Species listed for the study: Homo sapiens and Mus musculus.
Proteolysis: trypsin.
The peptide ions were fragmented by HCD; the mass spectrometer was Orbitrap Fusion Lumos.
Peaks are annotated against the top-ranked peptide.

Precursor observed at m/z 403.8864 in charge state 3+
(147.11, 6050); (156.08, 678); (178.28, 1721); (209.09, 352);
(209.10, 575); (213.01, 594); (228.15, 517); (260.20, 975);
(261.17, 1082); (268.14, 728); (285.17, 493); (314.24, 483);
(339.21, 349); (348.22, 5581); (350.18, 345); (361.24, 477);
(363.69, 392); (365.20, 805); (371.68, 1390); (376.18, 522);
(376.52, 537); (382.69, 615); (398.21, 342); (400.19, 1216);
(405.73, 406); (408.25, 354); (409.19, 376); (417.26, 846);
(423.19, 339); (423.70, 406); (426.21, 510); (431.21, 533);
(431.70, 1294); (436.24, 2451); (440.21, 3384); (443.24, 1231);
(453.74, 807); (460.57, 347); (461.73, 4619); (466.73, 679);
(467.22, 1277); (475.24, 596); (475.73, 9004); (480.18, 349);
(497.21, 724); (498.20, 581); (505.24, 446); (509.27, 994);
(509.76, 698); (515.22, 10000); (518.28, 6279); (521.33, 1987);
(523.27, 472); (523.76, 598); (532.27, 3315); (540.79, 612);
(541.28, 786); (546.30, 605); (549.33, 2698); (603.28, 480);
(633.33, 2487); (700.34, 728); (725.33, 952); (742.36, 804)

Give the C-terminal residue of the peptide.
Lysine, K.

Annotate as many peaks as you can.
147.11 = y1+; 260.20 = y2+; 348.22 = y6++; 405.73 = y7++; 285.17 = b2+; 400.19 = b3+; 515.22 = b4+; 742.36 = b6+; 371.68 = b6++; 440.21 = b7++; 475.73 = b8++; 532.27 = b9++; 268.14 = b2-NH3+; 497.21 = b4-H2O+; 498.20 = b4-NH3+; 725.33 = b6-NH3+; 431.21 = b7-H2O++; 431.70 = b7-NH3++; 466.73 = b8-H2O++; 467.22 = b8-NH3++; 523.27 = b9-H2O++; 523.76 = b9-NH3++; 398.21 = parent-NH3+++; 209.10 = HA internal; 228.15 = AR internal; 365.20 = ARH internal; 436.24 = ARHA internal

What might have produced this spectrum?
QRDDARHAIK
Match confidence: 99%
Other possibilities: none